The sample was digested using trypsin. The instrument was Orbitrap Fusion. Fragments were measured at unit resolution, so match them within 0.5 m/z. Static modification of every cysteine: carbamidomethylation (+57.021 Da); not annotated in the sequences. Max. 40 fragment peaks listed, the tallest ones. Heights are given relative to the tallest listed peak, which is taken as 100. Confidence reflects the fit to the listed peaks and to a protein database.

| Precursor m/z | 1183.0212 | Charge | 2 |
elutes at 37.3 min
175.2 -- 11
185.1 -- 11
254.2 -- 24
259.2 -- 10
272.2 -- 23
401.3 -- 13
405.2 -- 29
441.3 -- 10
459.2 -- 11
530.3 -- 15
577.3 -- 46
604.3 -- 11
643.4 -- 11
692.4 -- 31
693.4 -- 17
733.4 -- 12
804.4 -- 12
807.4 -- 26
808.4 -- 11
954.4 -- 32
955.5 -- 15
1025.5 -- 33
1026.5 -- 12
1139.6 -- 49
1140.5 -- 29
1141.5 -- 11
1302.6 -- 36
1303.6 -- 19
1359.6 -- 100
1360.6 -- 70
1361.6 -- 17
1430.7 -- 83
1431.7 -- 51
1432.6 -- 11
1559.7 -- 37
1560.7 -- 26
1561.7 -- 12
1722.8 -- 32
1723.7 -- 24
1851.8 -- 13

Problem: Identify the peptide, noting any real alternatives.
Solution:
  IASIEEYEAGYNAFDDGDMVR (confidence 0.99)

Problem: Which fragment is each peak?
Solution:
175.2	y1
185.1	b2
254.2	b3-H2O
272.2	b3
405.2	y3
577.3	y5
643.4	b6
692.4	y6
693.4	y6 M+1
807.4	y7
808.4	y7 M+1
954.4	y8
955.5	y8 M+1
1025.5	y9
1026.5	y9 M+1
1139.6	y10
1140.5	y10 M+1
1302.6	y11
1303.6	y11 M+1
1359.6	y12
1360.6	y12 M+1
1430.7	y13
1431.7	y13 M+1
1559.7	y14
1560.7	y14 M+1
1722.8	y15
1723.7	y15 M+1
1851.8	y16